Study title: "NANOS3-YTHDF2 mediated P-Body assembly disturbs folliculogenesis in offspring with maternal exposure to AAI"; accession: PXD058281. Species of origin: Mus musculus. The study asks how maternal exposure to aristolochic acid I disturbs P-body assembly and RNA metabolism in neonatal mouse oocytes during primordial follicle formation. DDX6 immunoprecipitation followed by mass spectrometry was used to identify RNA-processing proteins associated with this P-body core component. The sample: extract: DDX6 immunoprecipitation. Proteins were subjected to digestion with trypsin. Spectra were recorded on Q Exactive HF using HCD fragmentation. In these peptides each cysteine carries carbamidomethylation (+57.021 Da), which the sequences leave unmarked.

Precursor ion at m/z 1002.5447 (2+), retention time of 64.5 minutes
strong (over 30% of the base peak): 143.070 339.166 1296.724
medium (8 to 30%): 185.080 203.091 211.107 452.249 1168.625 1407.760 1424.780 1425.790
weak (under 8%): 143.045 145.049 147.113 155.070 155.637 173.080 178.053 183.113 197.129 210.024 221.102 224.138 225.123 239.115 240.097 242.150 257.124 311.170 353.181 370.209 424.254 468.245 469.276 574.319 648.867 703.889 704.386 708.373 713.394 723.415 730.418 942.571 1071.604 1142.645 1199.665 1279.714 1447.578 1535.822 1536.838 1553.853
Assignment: [-17.0265]-QVQLQQPGAELVRPGSSVK
Chance of being right: 0.99
Mods: cyclisation to pyroglutamate on the N-terminus
Formula: C87H146N26O28
Mass error: -2.6 ppm
Matched intensity: 68%
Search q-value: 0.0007
Observed mass: 2003.075 Da
Ions assigned: 339.166 b(3), 1296.724 y(13), 452.249 b(4), 1425.790 y(14) iso1, 1424.780 y(14), 211.107 b(2), 1407.760 y(14)-NH3, 574.319 y(6), 242.150 internal-QL, 1071.604 y(10), 183.113 a(2), 942.571 y(9), 424.254 a(4), 257.124 internal-QQ, 648.867 y(13)^2, 704.386 y(14)-NH3^2, 370.209 internal-QLQ, 730.418 y(7), 1536.838 y(15)-NH3 iso1, 311.170 a(3), 1199.665 y(12), 1535.822 y(15)-NH3, 713.394 y(7)-NH3, 469.276 internal-VQLQ, 703.889 y(14)-H2O^2, 1142.645 y(11), 708.373 b(6), 468.245 internal-PGAEL, 147.113 y(1)